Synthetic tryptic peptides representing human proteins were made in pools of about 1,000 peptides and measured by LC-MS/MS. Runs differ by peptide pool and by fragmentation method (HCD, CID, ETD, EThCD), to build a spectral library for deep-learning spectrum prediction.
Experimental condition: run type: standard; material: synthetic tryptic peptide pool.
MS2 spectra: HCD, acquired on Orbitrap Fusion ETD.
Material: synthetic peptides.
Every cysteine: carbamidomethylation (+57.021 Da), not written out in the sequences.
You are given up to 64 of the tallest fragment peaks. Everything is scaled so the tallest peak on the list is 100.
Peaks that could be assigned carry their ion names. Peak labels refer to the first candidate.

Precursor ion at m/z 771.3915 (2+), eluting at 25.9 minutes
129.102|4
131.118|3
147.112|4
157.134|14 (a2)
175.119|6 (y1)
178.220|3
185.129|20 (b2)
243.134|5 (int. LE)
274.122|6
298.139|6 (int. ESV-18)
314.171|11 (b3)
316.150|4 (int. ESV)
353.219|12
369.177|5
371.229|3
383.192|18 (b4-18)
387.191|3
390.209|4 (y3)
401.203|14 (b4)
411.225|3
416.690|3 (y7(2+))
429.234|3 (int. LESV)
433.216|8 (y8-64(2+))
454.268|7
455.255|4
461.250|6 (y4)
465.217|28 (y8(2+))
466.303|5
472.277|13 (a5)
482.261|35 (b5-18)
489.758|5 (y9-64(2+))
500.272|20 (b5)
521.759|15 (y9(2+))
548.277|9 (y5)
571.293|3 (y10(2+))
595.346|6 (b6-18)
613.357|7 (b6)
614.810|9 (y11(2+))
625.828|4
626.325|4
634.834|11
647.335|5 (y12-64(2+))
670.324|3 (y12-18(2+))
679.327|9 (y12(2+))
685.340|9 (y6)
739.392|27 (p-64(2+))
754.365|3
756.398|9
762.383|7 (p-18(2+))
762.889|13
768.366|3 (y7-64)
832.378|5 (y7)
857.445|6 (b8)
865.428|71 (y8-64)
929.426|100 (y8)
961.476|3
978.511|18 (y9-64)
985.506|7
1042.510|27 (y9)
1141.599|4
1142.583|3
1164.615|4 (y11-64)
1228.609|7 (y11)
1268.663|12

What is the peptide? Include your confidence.
ALESVLPM[Oxidation]HSASQR
Estimated probability: 0.99

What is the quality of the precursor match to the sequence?
Computed m/z 771.3907, giving +1.1 ppm error.

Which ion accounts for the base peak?
Ion: y8. m/z: 929.426. Corresponds to the last 8 residues (PMHSASQR), charge 1+.

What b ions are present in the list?
b2, b3, b4, b5, b6 and b8.

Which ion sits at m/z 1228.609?
The peak at m/z 1228.609 is the ion y11, which here means the last 11 residues (SVLPMHSASQR), charge 1+.